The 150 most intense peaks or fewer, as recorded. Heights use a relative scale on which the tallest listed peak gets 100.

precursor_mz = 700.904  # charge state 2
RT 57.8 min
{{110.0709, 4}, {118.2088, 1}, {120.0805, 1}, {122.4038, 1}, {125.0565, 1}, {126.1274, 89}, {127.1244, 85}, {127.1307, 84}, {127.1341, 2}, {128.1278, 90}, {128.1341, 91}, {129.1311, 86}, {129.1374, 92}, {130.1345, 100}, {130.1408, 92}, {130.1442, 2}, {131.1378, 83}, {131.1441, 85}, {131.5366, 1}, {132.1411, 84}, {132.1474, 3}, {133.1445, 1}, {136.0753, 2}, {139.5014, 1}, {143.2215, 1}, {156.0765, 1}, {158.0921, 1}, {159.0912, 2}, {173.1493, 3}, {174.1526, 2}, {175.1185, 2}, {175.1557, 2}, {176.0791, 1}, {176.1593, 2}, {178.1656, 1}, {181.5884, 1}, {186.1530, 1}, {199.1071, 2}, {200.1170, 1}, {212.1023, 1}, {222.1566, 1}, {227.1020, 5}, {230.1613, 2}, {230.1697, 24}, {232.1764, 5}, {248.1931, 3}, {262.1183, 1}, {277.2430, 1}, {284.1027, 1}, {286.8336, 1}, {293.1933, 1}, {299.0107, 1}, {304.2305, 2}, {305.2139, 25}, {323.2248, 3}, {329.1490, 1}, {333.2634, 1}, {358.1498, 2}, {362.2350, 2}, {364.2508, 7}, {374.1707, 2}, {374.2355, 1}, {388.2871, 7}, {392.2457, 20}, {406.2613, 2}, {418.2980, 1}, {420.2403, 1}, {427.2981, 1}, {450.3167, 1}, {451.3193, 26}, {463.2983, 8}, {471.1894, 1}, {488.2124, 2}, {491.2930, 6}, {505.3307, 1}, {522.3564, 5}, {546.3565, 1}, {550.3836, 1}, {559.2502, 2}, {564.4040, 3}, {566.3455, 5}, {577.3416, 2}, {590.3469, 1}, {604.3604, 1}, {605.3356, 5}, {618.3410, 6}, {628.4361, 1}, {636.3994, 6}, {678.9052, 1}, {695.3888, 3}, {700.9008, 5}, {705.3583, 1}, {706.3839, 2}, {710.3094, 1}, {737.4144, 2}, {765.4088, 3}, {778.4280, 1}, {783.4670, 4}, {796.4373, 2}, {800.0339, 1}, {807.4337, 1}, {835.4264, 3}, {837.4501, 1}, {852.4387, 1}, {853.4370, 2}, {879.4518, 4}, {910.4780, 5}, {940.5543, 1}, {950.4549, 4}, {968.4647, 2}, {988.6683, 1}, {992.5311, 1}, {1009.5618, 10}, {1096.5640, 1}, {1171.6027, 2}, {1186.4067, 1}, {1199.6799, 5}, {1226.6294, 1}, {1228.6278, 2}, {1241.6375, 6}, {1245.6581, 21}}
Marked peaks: y1 +K[TMTpro] 451.3193, y2 +A 522.3564, y3 +N 636.3994, y4 +F 783.4670, y6 +PE 1009.5618, b1 +[TMTpro]-S 392.2457, b3 +PE 618.3410, b4 +F 765.4088, b5 +N 879.4518, y2-NH3 505.3307, y6-NH3 992.5311, a1 364.2508, a3 590.3469, a4 737.4144, parent²⁺ 700.9008, internal PEF 374.1707, internal PEFN 488.2124, internal PEFNA 559.2502, immonium F 120.0805, intact tag 305.2139, tag reporter 126.1274, tag reporter 127.1244, tag reporter 127.1307, tag reporter 127.1341, tag reporter 128.1278, tag reporter 128.1341, tag reporter 129.1311, tag reporter 129.1374, tag reporter 130.1345, tag reporter 130.1408, tag reporter 130.1442, tag reporter 131.1378, tag reporter 131.1441, tag reporter 132.1411, tag reporter 132.1474, tag reporter 133.1445
Potential peptides: {"[TMTpro]-SPEFNAK[TMTpro]": "probable, 95%"}
Modifications: a TMTpro tag on the N-terminus and a TMTpro tag on K7
Calculated monoisotopic mass: 1399.7957 Da
Intensity explained: 85%
Bonds covered: 5 of 6
Protein's organism: Mus musculus
Neutral mass: 1399.793 Da
Order not fixed by the main ion series: P2-E3

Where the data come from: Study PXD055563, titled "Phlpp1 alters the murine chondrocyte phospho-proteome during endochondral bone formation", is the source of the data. Material from Mus musculus was analysed. The protease here was trypsin. Instrument | Orbitrap Fusion Lumos.